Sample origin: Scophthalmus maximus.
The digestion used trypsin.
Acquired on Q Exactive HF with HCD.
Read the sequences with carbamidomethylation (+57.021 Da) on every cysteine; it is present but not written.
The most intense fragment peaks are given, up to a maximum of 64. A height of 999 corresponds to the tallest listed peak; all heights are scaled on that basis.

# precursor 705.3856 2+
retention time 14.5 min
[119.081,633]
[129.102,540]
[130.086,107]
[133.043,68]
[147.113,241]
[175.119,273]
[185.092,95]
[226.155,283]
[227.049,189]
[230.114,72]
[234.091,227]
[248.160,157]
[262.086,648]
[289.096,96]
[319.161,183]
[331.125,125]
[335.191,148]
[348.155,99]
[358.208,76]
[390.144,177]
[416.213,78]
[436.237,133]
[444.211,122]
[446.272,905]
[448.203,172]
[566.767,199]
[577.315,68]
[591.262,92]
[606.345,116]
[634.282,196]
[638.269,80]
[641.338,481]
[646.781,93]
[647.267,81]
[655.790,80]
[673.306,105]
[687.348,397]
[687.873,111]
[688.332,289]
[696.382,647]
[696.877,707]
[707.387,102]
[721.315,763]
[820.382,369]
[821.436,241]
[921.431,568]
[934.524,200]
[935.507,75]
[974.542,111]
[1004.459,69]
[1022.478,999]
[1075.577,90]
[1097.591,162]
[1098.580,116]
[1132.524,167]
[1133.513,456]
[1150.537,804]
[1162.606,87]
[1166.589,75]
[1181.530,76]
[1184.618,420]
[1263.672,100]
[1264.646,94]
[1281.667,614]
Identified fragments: 147.113 [y(1)] | 248.160 [y(2)] | 335.191 [y(3)] | 436.237 [y(4)] | 606.345 [y(6)] | 707.387 [y(7)] | 821.436 [y(8)] | 934.524 [y(9)] | 1097.591 [y(10)] | 1184.618 [y(11)] | 1281.667 [y(12)] | 641.338 [y(12)++] | 226.155 [b(2)] | 974.542 [b(9)] | 1075.577 [b(10)] | 1162.606 [b(11)] | 1263.672 [b(12)] | 129.102 [y(1)-H2O] | 130.086 [y(1)-NH3] | 1166.589 [y(11)-H2O] | 1264.646 [y(12)-NH3] | 696.382 [precursor-H2O++] | 696.877 [precursor-NH3++] | 348.155 [internal PSY]
Proposed peptide: KPSYLNTGLTSTK, 99%
PTMs: none; Precursor mass error: +0.3 ppm; Precursor neutral mass: 1408.757 Da; Stretches of unproven order: G8-L9
Likely interfering peptide: TCQTTVSWEGDK (2+), giving 262.086 [b(2)] | 319.161 [y(3)] | 390.144 [b(3)] | 448.203 [y(4)] | 634.282 [y(5)] | 721.315 [y(6)] | 820.382 [y(7)] | 921.431 [y(8)] | 1022.478 [y(9)] | 1150.537 [y(10)]